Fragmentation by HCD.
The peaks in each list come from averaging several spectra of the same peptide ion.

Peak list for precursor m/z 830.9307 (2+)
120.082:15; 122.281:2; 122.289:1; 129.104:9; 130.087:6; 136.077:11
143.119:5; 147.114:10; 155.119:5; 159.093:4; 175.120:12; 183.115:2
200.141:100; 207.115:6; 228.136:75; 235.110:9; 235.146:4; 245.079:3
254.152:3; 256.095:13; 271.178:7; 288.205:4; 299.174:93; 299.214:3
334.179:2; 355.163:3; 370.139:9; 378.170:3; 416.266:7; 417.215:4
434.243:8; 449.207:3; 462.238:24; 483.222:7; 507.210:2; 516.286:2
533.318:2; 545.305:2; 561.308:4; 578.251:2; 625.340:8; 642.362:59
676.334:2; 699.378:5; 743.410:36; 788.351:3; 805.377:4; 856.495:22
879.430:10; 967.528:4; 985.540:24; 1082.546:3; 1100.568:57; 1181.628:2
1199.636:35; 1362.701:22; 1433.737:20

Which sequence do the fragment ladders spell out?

A precursor at m/z 830.9307 with charge 2+ means a neutral mass of 1659.847 Da.

y series, C-terminal end first, starting from the mass of water plus a proton (19.018):
y1 175.120: +156.102 = R
y2 288.205: +113.085 = L/I
y3 416.266: +128.061 = Q
y4 545.305: +129.039 = E
y5 642.362: +97.057 = P
y6 743.410: +101.048 = T
y7 856.495: +113.085 = L/I
y8 985.540: +129.045 = E
y9 1100.568: +115.028 = D
y10 1199.636: +99.068 = V
y11 1362.701: +163.065 = Y
y12 1433.737: +71.036 = A
Subtract the last y ion from the whole peptide (MH+): 227.12 = possibly L/I + N, or Q + V (order not shown)

b fragments, read from the N-terminus, starting with one proton (1.007):
b2 228.136: +227.129 = possibly A + R, or L/I + N, or Q + V (order not shown)
b3 299.174: +71.038 = A
b4 462.238: +163.064 = Y
b5 561.308: +99.070 = V
b6 676.334: +115.026 = D
b7 805.377: +129.043 = E

So far the sequence reads {227.129}AYVDELTPEQLR, with masses in place of the unread parts. Mass does not tell L from I, so L stands for either.

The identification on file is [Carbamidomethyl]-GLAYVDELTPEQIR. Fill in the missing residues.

227.129 Da is [Carbamidomethyl]-GL, whose residues add up to 227.127.
Total: 1659.847 Da calculated, 1659.847 Da from the precursor.

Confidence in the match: firm, 99%
Fragment annotation:
- Y immonium, 136.077
- y1, 175.120
- a2, 200.141
- int(AY-CO), 207.115
- b2, 228.136
- int(AY), 235.110
- int(DE), 245.079
- a3, 271.178
- y2, 288.205
- b3, 299.174
- int(AYV), 334.179
- int(PEQ), 355.163
- int(YVD), 378.170
- y3, 416.266
- a4, 434.243
- int(AYVD), 449.207
- b4, 462.238
- int(YVDE), 507.210
- a5, 533.318
- y4, 545.305
- b5, 561.308
- y5-NH3, 625.340
- y5, 642.362
- b6, 676.334
- y6, 743.410
- b7, 805.377
- y7, 856.495
- y8-H2O, 967.528
- y8, 985.540
- y9-H2O, 1082.546
- y9, 1100.568
- y10-H2O, 1181.628
- y10, 1199.636
- y11, 1362.701
- y12, 1433.737